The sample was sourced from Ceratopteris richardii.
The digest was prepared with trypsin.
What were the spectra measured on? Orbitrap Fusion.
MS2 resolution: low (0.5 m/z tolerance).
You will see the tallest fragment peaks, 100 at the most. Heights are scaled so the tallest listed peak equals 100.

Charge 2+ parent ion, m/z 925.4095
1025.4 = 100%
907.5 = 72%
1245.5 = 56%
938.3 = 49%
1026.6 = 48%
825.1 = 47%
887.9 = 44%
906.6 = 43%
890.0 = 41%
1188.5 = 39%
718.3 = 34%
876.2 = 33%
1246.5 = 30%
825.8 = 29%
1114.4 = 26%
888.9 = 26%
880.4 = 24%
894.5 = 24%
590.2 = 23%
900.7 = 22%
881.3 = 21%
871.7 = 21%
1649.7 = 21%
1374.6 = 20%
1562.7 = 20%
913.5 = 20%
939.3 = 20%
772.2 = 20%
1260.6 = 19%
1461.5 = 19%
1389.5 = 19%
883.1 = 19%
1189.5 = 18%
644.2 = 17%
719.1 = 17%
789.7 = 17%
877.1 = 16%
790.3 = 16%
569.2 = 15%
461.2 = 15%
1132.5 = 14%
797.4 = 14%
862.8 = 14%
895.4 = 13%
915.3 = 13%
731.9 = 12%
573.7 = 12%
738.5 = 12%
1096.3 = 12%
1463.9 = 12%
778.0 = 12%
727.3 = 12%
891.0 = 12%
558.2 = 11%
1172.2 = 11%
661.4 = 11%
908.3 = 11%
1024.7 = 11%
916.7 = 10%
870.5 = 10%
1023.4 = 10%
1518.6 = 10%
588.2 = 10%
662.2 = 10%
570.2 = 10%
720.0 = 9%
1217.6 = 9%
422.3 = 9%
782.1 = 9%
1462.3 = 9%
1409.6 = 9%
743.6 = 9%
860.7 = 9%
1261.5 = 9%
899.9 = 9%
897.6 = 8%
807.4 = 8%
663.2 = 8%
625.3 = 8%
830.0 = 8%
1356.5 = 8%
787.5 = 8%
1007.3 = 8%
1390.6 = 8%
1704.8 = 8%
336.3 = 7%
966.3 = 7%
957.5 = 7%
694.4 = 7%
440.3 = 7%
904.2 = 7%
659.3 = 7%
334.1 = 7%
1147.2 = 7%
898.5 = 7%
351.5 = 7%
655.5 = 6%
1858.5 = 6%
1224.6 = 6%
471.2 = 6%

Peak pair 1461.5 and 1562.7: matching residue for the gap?
The step is 101.2; threonine (T) has residue mass 101.0 and matches it.

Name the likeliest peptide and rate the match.
SLSTSEGYSGYGAEQGEK
Conf.: 0.99

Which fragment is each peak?
461.2 = y4, 590.2 = y5, 644.2 = b7-H2O or y6-NH3, 661.4 = y6, 718.3 = y7, 719.1 = y7 13C, 782.1 = y15^2, 797.4 = a8, 807.4 = b8-H2O, 825.1 = b8 or y16^2, 894.5 = b9-H2O, 895.4 = b9-H2O 13C, 938.3 = y9, 939.3 = y9 13C, 1007.3 = y10-H2O, 1025.4 = y10, 1026.6 = y10 13C, 1114.4 = b11-H2O, 1132.5 = b11, 1188.5 = y11, 1245.5 = y12, 1246.5 = y12 13C, 1260.6 = b13, 1261.5 = b13 13C, 1356.5 = y13-H2O, 1374.6 = y13, 1389.5 = b14, 1390.6 = b14 13C, 1461.5 = y14, 1462.3 = y14 13C, 1562.7 = y15, 1649.7 = y16

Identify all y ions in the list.
y4, y5, y6, y7, y9, y10, y11, y12, y13, y14, y15 and y16.

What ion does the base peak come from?
What appears at m/z 1025.4 is y10, namely the last 10 residues (SGYGAEQGEK), charge 1+.

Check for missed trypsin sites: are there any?
Zero missed sites.